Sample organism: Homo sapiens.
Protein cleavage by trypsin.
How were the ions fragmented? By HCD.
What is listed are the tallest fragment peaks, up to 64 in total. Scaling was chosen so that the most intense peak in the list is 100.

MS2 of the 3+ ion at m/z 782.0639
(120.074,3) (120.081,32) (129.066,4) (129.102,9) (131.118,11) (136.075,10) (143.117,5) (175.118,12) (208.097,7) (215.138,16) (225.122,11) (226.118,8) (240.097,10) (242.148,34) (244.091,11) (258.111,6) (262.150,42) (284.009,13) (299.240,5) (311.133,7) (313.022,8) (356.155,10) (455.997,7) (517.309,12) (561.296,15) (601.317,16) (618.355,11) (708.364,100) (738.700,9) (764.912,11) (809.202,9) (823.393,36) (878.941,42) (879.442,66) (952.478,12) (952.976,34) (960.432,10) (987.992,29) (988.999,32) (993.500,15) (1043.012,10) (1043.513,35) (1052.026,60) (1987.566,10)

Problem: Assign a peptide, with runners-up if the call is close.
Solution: IQQAFPMHREIAVDFGLESR (confidence 99%)

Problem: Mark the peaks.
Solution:
175.118 y1
262.150 y2
561.296 y5
708.364 y6
823.393 y7
993.500 y9
878.941 y15^2+
952.478 y16^2+
987.992 y17^2+
1052.026 y18^2+
242.148 b2
1043.012 y18-H2O^2+
1043.513 y18-NH3^2+
225.122 b2-NH3
120.081 immonium F
879.442 y15^2+ iso1

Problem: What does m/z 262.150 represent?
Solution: m/z 262.150 is assigned as y2, that is, the last 2 residues (SR), charge 1+.

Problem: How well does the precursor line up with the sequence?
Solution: Theory gives m/z 782.0671; the error is then -4.1 ppm.